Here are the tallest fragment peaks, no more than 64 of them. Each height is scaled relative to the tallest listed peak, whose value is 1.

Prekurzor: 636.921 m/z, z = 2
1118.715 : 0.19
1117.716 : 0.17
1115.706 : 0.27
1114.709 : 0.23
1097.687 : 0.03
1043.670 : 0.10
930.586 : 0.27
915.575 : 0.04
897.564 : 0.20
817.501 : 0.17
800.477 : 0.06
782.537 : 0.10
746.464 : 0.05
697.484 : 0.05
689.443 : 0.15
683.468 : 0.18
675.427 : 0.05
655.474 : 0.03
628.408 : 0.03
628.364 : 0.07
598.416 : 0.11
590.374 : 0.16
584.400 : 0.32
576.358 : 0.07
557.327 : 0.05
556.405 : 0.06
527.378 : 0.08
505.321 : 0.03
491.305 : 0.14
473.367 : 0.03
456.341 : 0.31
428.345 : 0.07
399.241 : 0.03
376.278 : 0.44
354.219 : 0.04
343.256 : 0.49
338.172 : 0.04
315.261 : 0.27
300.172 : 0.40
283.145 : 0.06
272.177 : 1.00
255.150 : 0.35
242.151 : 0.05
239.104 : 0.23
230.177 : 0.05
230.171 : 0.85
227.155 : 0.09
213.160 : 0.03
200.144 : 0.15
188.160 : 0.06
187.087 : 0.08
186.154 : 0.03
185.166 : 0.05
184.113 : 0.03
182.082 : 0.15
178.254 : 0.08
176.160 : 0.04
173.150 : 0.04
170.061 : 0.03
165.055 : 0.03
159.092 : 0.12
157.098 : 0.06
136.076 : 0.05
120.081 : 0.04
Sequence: (tmt)-LLQVVDK(tmt) (probable, 85%)
PTMs: a TMT 6/10/11-plex tag on the N-terminus and a TMT 6/10/11-plex tag on K7 | Theoretical neutral mass: 1271.8219 Da | Cleavages seen: 6 of 6 | Precursor neutral mass: 1271.827 Da
Fragment annotation: 230.171 [tag ion]; 343.256 [b1+]; 376.278 [y1+]; 584.400 [b3+]; 456.341 [b2+]; 315.261 [a1+]; 930.586 [y6+]; 897.564 [b6+]; 683.468 [b4+]; 817.501 [y5+]; 590.374 [y3+]; 689.443 [y4+]; 491.305 [y2+]; 782.537 [b5+]; 428.345 [a2+]; 556.405 [a3+]; 800.477 [y5-NH3+]; 628.408 [parent-NH3++]; 655.474 [a4+]

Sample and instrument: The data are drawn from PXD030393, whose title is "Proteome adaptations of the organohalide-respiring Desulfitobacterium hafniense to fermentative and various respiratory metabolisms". Source organism: Desulfitobacterium hafniense DCB-2. Enzyme: trypsin. Instrument and fragmentation method: Orbitrap Fusion Lumos, HCD.